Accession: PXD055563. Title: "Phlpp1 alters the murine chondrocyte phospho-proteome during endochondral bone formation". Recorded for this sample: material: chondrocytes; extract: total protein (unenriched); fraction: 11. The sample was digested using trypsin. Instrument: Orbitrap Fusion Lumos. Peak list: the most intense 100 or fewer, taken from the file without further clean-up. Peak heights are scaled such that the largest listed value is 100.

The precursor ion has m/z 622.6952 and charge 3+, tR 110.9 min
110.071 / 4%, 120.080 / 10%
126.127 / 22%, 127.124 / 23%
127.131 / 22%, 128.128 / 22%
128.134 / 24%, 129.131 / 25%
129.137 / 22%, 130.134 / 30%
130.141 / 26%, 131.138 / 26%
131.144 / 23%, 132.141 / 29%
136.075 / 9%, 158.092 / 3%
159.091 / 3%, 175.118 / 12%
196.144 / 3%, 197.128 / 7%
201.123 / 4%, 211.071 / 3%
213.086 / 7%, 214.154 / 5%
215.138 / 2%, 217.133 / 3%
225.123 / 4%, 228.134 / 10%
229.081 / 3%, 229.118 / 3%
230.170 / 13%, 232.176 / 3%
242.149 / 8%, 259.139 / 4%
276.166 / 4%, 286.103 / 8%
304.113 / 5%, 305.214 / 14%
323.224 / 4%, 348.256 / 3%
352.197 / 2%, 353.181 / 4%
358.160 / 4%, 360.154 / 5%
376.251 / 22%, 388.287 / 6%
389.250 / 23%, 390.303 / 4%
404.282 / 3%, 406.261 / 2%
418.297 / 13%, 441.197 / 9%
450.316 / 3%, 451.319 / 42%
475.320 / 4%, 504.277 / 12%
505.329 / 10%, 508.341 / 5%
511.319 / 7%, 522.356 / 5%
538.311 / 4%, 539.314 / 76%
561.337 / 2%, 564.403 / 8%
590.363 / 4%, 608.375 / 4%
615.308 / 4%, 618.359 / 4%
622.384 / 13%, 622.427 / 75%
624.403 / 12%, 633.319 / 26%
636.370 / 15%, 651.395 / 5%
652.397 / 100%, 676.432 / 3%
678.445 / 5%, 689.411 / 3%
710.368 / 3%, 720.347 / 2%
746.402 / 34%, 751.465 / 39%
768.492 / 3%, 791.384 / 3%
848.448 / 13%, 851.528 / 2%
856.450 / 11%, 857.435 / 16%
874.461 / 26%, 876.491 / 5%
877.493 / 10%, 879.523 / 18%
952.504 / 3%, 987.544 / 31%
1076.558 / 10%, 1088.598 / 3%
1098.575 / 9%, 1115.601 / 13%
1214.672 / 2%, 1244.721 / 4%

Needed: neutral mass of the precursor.
(m/z − 1.00728) × 3 = 1865.064 Da.

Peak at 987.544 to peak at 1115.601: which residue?
The separation is 128.057, consistent with glutamine (Q) at residue mass 128.059.

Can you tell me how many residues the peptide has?
13 residues.

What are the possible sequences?
[+304.2071]-AYIVQLQIEDLTR
Probability correct: 0.99

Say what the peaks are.
126.13 = reporter, 127.12 = reporter, 127.13 = reporter, 128.13 = reporter, 128.13 = reporter, 129.13 = reporter, 129.14 = reporter, 130.13 = reporter, 130.14 = reporter, 131.14 = reporter, 131.14 = reporter, 132.14 = reporter, 136.08 = immonium Y, 158.09 = y1-NH3, 175.12 = y1, 197.13 = internal LT-H2O, 201.12 = internal DL-CO, 214.15 = internal QL-CO, 215.14 = internal LT, 228.13 = internal VQ, 229.12 = internal DL, 242.15 = internal QL, 259.14 = y2-NH3, 276.17 = y2, 305.21 = cleaved tag, 348.26 = a1, 358.16 = internal IED, 376.25 = b1, 389.25 = y3, 504.28 = y4, 511.32 = a2, 539.31 = b2, 615.31 = y5-H2O, 624.40 = a3, 633.32 = y5, 652.40 = b3, 746.40 = y6, 751.47 = b4, 851.53 = a5, 856.45 = y7-H2O, 857.44 = y7-NH3, 874.46 = y7, 879.52 = b5, 987.54 = y8, 1098.58 = y9-NH3, 1115.60 = y9, 1214.67 = y10